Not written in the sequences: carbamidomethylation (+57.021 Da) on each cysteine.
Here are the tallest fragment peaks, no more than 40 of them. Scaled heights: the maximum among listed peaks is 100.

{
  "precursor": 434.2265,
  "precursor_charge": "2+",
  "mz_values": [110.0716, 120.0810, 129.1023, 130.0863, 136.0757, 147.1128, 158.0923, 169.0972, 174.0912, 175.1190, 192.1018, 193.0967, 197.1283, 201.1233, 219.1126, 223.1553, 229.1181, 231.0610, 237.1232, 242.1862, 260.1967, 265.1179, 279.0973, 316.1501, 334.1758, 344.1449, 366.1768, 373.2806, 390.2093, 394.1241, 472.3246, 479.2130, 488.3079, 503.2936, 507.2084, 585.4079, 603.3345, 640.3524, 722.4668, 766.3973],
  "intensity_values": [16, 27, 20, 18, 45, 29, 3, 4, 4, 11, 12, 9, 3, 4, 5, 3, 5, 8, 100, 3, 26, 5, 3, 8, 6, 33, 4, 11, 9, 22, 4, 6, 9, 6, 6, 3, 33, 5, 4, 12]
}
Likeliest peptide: TYDDLLK
Estimated probability: 0.99
Runners-up: -
Formula: C39H62N8O14
Calculated monoisotopic mass: 866.4385 Da
Precursor mass error: -0.1 ppm
Matched intensity: 72%
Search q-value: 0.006
Observed mass: 866.438 Da
Matched peaks:
129.1023,y1-18
130.0863,y1-17
136.0757,immonium Y
147.1128,y1
201.1233,int(DL-28)
229.1181,int(DL)
231.0610,int(DD)
237.1232,a2
242.1862,y2-18
260.1967,y2
265.1179,b2
279.0973,int(YD)
344.1449,int(DDL)
373.2806,y3
394.1241,int(YDD)
488.3079,y4
507.2084,int(YDDL)
603.3345,y5
766.3973,y6

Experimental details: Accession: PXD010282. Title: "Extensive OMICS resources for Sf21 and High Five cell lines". Species in the dataset: Spodoptera frugiperda and Trichoplusia ni. The sample: strain: Sf21; material: cells; extract: tryptic peptides, high pH reversed-phase prefractionated; method: MaxQuant Andromeda peak list, HCD FTMS. Digestion enzyme: trypsin. Fragment m/z values are singly charged equivalents where a charge could be assigned, and as recorded otherwise.